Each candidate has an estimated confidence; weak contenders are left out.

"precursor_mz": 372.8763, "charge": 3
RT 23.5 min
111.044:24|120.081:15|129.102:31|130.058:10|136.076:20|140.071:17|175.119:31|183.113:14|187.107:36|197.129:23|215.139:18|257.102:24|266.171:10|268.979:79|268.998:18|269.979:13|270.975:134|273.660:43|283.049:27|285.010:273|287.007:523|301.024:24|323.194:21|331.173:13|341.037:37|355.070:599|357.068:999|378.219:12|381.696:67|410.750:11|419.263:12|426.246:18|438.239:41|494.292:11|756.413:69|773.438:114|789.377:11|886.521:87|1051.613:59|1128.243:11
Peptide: ETLQNVRTR
Probability: 0.90
Mods: none | Precursor error: +2.1 ppm | Bond coverage: 6 of 8 | Source protein: Spartin (SPART, Q8N0X7) | Organism: Homo sapiens | Neutral mass: 1115.607 Da
Labelled peaks:
- 175.119: y_1
- 266.171: y_4²⁺
- 323.194: y_5²⁺
- 773.438: y_6
- 886.521: y_7
- 494.292: y_8²⁺
- 756.413: y_6-NH3
- 378.219: y_6-H2O²⁺

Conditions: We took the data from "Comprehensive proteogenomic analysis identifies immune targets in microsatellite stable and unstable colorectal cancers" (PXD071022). The specimen is from Homo sapiens. The workflow contained no protease digestion step. The peptides were measured on Orbitrap Ascend.